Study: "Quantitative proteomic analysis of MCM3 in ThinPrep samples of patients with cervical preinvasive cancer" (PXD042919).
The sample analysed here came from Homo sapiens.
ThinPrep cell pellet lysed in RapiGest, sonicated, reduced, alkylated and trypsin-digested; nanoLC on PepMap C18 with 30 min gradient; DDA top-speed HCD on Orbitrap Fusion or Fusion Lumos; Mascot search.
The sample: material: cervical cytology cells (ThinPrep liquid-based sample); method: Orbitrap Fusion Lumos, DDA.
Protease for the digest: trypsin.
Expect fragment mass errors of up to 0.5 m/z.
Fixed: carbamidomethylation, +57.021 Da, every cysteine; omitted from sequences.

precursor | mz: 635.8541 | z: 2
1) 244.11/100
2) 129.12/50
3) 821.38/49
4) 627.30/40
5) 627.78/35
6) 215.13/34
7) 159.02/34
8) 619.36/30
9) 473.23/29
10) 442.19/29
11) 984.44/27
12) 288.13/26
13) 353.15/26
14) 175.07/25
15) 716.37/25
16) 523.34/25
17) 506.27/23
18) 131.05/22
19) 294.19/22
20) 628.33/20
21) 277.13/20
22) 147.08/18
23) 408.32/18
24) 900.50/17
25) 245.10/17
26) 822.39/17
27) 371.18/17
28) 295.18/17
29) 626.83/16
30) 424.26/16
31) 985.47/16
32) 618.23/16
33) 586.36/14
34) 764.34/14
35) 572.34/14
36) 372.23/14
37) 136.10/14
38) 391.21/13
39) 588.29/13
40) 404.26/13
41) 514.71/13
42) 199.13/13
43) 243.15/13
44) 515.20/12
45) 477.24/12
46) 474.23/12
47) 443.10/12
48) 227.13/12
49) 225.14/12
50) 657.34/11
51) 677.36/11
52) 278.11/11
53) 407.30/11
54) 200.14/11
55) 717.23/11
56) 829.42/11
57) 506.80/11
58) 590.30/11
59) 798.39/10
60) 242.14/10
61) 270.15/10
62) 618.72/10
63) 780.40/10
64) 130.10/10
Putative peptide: EIQALKDTKPQ (prob. 0.99)
Monoisotopic mass: 1269.6929 Da
Explained intensity: 43%
From protein: Periplakin (PPL, O60437)
Location: 1275-1285
Observed mass: 1269.694 Da
Termini: one end was not made by the enzyme
Residues whose order the peaks leave open: E1-I2
Assigned peaks: y1-H2O (129.12), y1 (147.08), a2 (215.13), b2-H2O (225.14), b2 (243.15), y2 (244.11), b3-H2O (353.15), b3 (371.18), y3 (372.23), b4-H2O (424.26), b4 (442.19), y4 (473.23), y4 isotope (474.23), y5 (588.29), prec-H2O 2+ (627.30), prec-NH3 2+ (627.78), y6 (716.37), y6 isotope (717.23), b7-H2O (780.40), b7 (798.39), y7 (829.42), y8 (900.50)